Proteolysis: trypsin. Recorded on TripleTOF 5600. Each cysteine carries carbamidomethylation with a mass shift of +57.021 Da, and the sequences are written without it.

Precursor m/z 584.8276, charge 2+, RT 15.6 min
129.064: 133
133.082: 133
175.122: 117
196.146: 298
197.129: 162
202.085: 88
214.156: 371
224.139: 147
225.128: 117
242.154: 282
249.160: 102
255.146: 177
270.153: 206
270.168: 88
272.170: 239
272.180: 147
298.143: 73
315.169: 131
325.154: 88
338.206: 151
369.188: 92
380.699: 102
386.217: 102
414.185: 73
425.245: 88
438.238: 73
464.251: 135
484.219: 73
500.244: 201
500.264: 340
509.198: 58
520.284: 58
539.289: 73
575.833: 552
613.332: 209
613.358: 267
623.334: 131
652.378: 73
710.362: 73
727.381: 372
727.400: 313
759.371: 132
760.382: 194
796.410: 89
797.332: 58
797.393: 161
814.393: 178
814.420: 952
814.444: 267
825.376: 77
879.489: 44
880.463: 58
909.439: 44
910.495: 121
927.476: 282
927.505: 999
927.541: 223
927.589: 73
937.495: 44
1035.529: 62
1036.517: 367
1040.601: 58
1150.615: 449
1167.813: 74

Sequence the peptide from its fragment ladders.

At charge 2+, a precursor m/z of 584.8276 gives a neutral mass of 1167.641 Da.

y series read C-terminus first; origin at water plus a proton (19.018):
y1 175.122: +156.104 = R
y2 272.170: +97.048 = P
y3 386.217: +114.047 = N
y4 500.264: +114.047 = N
y5 613.332: +113.068 = L/I
y6 727.381: +114.049 = N
y7 814.420: +87.039 = S
y8 927.505: +113.085 = L/I
y9 1040.601: +113.096 = L/I
How far from the last y ion to MH+? 128.05 = Q

The sequence assigned to this spectrum is QIISNLNNPR, and its computed mass is 1167.636 Da. The mass differences alone cannot distinguish L from I.

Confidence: confident
Ion assignments:
* 175.122 = y1
* 272.170 = y2
* 386.217 = y3
* 500.264 = y4
* 613.332 = y5
* 727.381 = y6
* 814.420 = y7
* 927.505 = y8
* 464.251 = y8++
* 1040.601 = y9
* 242.154 = b2
* 255.146 = y2-NH3
* 369.188 = y3-NH3
* 710.362 = y6-NH3
* 796.410 = y7-H2O
* 797.393 = y7-NH3
* 224.139 = b2-H2O
* 225.128 = b2-NH3
* 338.206 = b3-NH3
* 425.245 = b4-NH3
* 539.289 = b5-NH3
* 652.378 = b6-NH3
* 880.463 = b8-NH3
* 214.156 = a2
* 202.085 = int(SN)
* 315.169 = int(ISN)